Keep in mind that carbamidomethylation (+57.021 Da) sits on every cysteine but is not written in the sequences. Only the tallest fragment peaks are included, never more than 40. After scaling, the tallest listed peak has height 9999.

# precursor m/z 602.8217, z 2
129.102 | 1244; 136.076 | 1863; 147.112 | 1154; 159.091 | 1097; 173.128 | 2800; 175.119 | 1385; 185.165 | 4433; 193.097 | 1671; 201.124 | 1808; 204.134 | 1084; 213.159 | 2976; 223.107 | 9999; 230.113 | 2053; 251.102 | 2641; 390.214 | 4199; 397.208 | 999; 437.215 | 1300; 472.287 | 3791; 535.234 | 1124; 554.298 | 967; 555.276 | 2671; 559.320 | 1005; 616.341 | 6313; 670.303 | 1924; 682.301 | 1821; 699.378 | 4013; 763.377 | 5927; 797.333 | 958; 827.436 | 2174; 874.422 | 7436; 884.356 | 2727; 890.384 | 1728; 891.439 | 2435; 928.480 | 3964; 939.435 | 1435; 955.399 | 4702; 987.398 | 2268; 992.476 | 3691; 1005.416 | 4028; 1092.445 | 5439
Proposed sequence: VLTQM(+15.99)GSPSIR
Reliability: high, 99%
PTMs: oxidation on M5 | Formula: C50H89N15O17S | Calculated monoisotopic mass: 1203.6282 Da | Precursor mass error: +0.6 ppm | Bonds covered: 7 of 10 | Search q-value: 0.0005 | Precursor neutral mass: 1203.629 Da | Order taken from the database: V1-L2, P8-I10
Matched peaks: y6 at 616.341, y7 at 763.377, a2 at 185.165, y7-CH4SO at 699.378, y9-CH4SO at 928.480, y4 at 472.287, y9 at 992.476, b2 at 213.159, y8 at 891.439, y8-CH4SO at 827.436, y1 at 175.119, y8-H2O(2+) at 437.215, y5 at 559.320

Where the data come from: Digestion was done with trypsin. The experiment used Orbitrap Fusion Lumos as its mass spectrometer.